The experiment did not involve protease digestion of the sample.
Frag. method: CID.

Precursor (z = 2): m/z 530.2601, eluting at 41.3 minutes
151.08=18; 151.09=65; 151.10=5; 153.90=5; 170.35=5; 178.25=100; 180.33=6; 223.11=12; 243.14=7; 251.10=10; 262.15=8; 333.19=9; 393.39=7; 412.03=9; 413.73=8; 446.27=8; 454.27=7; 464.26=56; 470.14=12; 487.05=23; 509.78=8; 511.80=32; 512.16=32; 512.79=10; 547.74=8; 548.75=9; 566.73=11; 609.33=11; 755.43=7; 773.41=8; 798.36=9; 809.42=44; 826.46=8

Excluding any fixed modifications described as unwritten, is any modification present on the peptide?
None.

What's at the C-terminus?
Arginine, R.

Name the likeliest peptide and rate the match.
SYAEYIASR (prob. 0.99)

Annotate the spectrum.
809.42: y(7), 223.11: a(2), 609.33: y(5), 251.10: b(2), 798.36: b(7), 333.19: y(3), 262.15: y(2), 446.27: y(4)